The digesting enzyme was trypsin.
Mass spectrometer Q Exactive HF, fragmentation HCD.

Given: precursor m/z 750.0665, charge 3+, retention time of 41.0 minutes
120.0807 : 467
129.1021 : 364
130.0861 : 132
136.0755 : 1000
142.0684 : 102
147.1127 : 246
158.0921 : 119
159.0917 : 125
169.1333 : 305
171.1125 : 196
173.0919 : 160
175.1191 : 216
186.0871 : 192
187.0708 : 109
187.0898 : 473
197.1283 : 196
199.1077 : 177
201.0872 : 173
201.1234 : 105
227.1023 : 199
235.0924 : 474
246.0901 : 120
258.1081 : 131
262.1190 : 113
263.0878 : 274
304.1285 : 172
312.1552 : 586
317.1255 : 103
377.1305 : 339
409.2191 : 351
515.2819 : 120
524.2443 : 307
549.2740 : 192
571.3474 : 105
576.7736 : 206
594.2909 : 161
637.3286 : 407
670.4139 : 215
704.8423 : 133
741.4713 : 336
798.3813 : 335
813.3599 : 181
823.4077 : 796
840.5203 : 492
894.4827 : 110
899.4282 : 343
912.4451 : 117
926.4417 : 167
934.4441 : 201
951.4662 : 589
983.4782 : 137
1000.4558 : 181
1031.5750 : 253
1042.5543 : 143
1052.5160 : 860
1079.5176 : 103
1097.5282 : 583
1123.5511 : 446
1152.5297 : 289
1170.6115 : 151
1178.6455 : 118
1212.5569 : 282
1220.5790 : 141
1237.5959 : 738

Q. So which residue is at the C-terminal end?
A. K, that is, lysine.

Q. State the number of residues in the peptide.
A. 21 residues long.

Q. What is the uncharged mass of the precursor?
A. 2247.178 Da; that is (m/z − 1.00728) times 3.

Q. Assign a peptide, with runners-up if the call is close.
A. TKDLLVAVPVDPTTGFSTQMK, 0.99

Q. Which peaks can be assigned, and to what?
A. 147.1127 y1, 594.2909 y5, 798.3813 y7, 899.4282 y8, 1097.5282 y10, 549.2740 y10²⁺, 1212.5569 y11, 704.8423 y13²⁺, 173.0919 b3²⁺, 571.3474 b5, 670.4139 b6, 840.5203 b8, 129.1021 y1-H2O, 130.0861 y1-NH3, 1079.5176 y10-H2O, 312.1552 internal-PVD, 120.0807 F immonium
Probable second peptide in the scan: MMNATQWIDYAR, charge 2, m/z 750.34; its peaks: 175.1191 y1, 263.0878 b2, 377.1305 b3, 409.2191 y3, 524.2443 y4, 637.3286 y5, 823.4077 y6, 951.4662 y7, 1052.5160 y8, 1123.5511 y9, 1237.5959 y10